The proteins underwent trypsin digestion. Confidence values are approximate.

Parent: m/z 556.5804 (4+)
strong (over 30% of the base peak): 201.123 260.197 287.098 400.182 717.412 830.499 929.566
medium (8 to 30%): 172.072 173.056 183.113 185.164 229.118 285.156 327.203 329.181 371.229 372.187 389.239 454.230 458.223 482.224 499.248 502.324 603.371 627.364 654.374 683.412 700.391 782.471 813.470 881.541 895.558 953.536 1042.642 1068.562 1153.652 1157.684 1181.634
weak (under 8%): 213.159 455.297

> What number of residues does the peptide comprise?
20 residues.

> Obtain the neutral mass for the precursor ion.
Take the m/z, subtract 1.00728, multiply what remains by 4, and you get 2222.292 Da.

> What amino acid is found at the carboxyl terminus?
Residue: lysine (K).

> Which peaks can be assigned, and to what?
260.20: y2 +IK, 389.24: y3 +E, 502.32: y4 +L, 603.37: y5 +T, 717.41: y6 +N, 830.50: y7 +L, 929.57: y8 +V, 1042.64: y9 +I, 1157.68: y10 +D, 229.12: b2 +ID, 400.18: b4 +GN, 371.23: y3-18, 700.39: y6-17, 813.47: y7-17, 201.12: a2, 372.19: a4, 172.07: GN internal, 173.06: DG internal, 185.16: LV-28 internal, 213.16: LV internal, 285.16: GNL internal, 287.10: DGN internal, 327.20: NLV internal, 329.18: LNT internal, 455.30: NLVK internal, 458.22: NTLE internal

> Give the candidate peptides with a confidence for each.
{"IDGNLVKPTKDIVLNTLEIK": "confident"}

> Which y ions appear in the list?
y2, y3, y4, y5, y6, y7, y8, y9 and y10.

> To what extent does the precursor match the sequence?
With a calculated m/z of 556.5794, the error comes to +1.8 ppm.

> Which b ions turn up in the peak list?
b2 and b4.

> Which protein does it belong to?
Leukotriene A-4 hydrolase homolog (SMACR_09169, A0A8S9A0X3), residues 174 to 193.